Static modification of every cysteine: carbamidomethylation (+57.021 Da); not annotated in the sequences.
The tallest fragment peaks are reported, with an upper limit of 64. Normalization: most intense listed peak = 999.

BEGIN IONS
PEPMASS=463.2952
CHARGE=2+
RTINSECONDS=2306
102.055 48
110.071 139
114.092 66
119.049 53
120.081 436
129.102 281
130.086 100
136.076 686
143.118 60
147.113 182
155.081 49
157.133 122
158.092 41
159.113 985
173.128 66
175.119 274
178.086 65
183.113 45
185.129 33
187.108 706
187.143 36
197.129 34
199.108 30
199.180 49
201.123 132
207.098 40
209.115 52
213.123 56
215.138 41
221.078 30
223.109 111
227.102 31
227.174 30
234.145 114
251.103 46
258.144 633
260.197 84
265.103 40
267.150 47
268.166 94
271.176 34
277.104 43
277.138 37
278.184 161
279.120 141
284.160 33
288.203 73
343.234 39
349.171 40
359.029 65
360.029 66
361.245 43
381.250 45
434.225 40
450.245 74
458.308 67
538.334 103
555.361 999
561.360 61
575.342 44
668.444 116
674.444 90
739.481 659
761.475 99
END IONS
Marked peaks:
  155.081 int PG
  157.133 int AL-CO
  158.092 y1-NH3
  159.113 a2
  175.119 y1
  185.129 int AL
  187.108 b2
  199.180 int LI-CO
  227.174 int LI
  258.144 b3
  268.166 int LPG
  271.176 y2-NH3
  278.184 y5²⁺
  288.203 y2
  381.250 int VALP
  458.308 y4
  538.334 y5-NH3
  555.361 y5
  668.444 y6
  739.481 y7
Call: SVALPGLIR (0.99)
Modifications: none | Formula: C42H76N12O11 | Mass error: +0.2 ppm | Backbone bonds with an ion: 6 of 8

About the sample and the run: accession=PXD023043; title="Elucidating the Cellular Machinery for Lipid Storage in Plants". Sample: Nicotiana benthamiana. Protein cleavage by trypsin. Spectra from Q Exactive.